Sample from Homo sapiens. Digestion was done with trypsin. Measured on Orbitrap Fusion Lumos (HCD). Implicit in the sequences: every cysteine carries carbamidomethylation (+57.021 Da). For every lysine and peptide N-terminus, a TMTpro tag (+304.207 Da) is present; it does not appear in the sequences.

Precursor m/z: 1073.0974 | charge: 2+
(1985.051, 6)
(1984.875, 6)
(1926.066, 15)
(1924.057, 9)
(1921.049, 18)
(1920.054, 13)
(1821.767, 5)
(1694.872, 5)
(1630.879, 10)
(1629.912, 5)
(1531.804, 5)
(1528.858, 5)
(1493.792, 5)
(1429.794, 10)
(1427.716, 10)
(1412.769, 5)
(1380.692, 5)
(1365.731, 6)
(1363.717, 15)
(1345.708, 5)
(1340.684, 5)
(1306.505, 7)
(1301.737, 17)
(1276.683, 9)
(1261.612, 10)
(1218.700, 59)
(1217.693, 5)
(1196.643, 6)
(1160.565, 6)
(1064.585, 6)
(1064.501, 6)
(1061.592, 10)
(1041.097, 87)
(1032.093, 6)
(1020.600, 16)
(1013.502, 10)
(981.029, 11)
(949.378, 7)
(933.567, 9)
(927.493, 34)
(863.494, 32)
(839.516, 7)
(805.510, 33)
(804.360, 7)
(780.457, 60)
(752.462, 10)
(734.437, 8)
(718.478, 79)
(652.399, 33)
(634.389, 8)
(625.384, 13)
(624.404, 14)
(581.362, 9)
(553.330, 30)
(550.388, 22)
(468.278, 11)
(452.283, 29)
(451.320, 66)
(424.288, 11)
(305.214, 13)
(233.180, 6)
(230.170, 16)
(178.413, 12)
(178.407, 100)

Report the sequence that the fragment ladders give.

Precursor m/z 1073.0974 at 2+ works out to 2144.180 Da neutral mass.

y ladder, read from the C-terminal end, beginning with water plus a proton (19.018):
y1 451.320: +432.302 = K(+304.21)
y2 550.388: +99.068 = V
y4 718.478: +168.090 = a gap that may be A + P (this step gives no order)
y5 805.510: +87.032 = S
y6 933.567: +128.057 = Q
y7 1020.600: +87.033 = S
y9 1218.700: +198.100 = a gap that may be P + T (this step gives no order)
y10 1365.731: +147.031 = M(+15.99)
y11 1493.792: +128.061 = Q
Step from the final y ion to the whole peptide (MH+): 651.40 = a gap of unknown composition

b series, read from the N-terminus, starting from a proton (1.007):
b1 452.283: +451.276 = F with the terminal +304.21
b2 553.330: +101.047 = T
b3 652.399: +99.069 = V
b4 780.457: +128.058 = Q
b5 927.493: +147.036 = M(+15.99)
b ion 1340.684: +413.191 = a gap of unknown composition
b ion 1427.716: +87.032 = S
b ion 1694.872: +267.156 = a gap of unknown composition
(MH+ - H2O) less the final b ion: 432.30 = K(+304.21)

Reading, N- to C-terminus: FTVQM[+15.9949]{198.100}SQS{168.090}VK (unresolved stretches are given as masses).

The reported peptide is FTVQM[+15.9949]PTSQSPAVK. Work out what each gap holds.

PT weighs 198.100, for the gap of 198.100.
PA weighs 168.090, for the gap of 168.090.
The peptide's calculated mass is 2144.180 Da.

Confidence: 0.99
Marked peaks:
y1 +K	451.320
y2 +V	550.388
y4 +PA	718.478
y5 +S	805.510
y6 +Q	933.567
y7 +S	1020.600
y9 +PT	1218.700
y10 +M[+15.9949]	1365.731
y11 +Q	1493.792
b1 +F	452.283
b2 +T	553.330
b3 +V	652.399
b4 +Q	780.457
b5 +M[+15.9949]	927.493
b9	1340.684
b10 +S	1427.716
b13 +PAV	1694.872
y10-CH4SO	1301.737
y11-CH4SO	1429.794
y12-CH4SO	1528.858
y13-CH4SO	1629.912
b3-H2O	634.389
b5-CH4SO	863.494
b7-CH4SO	1061.592
b9-CH4SO	1276.683
b10-CH4SO	1363.717
b12-CH4SO	1531.804
b13-CH4SO	1630.879
a1	424.288
a3	624.404
a4	752.462
prec-CH4SO(2+)	1041.097
prec-NH3(2+)	1064.585
cleaved tag	305.214